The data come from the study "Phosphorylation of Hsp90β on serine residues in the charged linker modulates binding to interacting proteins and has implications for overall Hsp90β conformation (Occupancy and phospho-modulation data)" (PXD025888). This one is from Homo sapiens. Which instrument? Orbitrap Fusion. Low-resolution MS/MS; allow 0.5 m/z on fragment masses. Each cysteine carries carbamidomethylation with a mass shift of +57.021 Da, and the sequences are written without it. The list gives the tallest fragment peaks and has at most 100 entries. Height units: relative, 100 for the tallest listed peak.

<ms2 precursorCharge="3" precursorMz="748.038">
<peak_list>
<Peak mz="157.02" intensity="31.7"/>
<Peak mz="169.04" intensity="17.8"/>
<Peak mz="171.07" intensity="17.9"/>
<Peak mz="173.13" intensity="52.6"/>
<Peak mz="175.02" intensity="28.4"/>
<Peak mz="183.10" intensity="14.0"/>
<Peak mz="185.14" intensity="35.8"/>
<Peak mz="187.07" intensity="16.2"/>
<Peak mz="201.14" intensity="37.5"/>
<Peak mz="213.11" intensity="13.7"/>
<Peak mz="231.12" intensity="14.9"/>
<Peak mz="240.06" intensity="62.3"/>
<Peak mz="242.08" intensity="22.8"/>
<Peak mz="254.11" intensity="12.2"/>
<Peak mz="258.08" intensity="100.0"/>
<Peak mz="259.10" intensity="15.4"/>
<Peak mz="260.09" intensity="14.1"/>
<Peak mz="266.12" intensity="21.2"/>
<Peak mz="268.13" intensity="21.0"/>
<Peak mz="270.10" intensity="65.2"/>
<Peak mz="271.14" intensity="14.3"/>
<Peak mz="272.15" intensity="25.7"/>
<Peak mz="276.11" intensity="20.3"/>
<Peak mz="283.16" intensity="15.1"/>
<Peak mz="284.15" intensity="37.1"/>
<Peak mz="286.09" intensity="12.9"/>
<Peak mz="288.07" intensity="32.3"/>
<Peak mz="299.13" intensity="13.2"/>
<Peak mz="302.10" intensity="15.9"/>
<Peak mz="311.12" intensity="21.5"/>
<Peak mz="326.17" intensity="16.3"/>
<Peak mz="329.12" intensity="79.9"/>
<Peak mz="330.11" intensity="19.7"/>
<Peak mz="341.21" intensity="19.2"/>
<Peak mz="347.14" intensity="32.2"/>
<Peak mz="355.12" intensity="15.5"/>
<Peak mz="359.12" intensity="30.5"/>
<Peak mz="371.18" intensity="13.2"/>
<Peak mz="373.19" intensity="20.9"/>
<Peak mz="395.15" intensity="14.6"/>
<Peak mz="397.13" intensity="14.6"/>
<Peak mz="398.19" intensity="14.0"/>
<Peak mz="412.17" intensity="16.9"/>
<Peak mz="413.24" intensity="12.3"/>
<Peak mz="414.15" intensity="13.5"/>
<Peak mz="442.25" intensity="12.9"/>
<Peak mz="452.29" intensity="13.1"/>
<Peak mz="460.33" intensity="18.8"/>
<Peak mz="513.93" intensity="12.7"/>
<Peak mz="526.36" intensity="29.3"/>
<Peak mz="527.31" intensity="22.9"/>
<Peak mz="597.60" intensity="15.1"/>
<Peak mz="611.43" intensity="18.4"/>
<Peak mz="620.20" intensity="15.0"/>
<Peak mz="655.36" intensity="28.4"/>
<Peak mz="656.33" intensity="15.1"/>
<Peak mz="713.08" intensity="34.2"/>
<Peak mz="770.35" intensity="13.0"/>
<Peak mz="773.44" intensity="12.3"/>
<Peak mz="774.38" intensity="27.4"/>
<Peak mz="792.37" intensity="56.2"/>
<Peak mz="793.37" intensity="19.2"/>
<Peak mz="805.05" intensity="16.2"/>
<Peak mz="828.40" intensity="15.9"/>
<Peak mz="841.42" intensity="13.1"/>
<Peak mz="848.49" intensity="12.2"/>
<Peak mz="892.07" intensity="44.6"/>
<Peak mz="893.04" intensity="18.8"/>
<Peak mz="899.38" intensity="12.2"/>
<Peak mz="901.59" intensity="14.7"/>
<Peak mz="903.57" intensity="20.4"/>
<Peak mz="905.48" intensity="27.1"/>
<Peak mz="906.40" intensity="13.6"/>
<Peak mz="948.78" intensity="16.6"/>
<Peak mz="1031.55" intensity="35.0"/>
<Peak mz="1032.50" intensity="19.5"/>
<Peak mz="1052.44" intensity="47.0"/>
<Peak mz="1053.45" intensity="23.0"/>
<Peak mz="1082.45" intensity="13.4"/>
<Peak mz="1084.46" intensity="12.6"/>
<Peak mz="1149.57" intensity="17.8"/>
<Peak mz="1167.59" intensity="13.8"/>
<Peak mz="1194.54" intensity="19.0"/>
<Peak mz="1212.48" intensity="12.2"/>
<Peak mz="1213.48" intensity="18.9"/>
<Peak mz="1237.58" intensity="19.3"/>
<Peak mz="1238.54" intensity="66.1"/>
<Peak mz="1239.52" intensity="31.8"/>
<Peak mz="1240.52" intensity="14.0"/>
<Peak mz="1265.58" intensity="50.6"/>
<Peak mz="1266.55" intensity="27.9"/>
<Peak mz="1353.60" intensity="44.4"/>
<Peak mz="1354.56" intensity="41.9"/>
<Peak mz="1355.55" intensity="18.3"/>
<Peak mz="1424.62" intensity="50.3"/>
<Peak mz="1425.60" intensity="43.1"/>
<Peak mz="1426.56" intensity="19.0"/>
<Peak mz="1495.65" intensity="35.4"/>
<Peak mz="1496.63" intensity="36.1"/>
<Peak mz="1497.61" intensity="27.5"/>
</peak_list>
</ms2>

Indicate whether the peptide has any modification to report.
Yes - a heavy SILAC label on K21.

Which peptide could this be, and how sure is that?
- SSTAISSIAADGEFLHELEEK[Label:13C(6)15N(2)] - 99%

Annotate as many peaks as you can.
157.02 b2-H2O; 175.02 b2; 258.08 b3-H2O; 266.12 y2-H2O; 276.11 b3; 284.15 y2; 329.12 b4-H2O; 347.14 b4; 395.15 y3-H2O; 460.33 b5; 526.36 y4; 655.36 y5; 656.33 y5+i; 713.08 y12^2; 774.38 y6-H2O; 792.37 y6; 793.37 y6+i; 805.05 y14^2; 848.49 y15^2; 892.07 y16^2; 905.48 y7; 906.40 y7+i; 948.78 y17^2; 1052.44 y8; 1053.45 y8+i; 1238.54 y10; 1239.52 y10+i; 1353.60 y11; 1354.56 y11+i; 1424.62 y12; 1425.60 y12+i; 1495.65 y13; 1496.63 y13+i

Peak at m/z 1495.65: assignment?
You are looking at y13 at m/z 1495.65, which corresponds to the last 13 residues (AADGEFLHELEEK), charge 1+.

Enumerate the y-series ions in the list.
y2, y4, y5, y6, y7, y8, y10, y11, y12, y13, y14, y15, y16 and y17.

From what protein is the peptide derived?
Nuclear pore complex protein Nup155 (NUP155, O75694), residues 1127 to 1147.

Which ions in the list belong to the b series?
b2, b3, b4 and b5.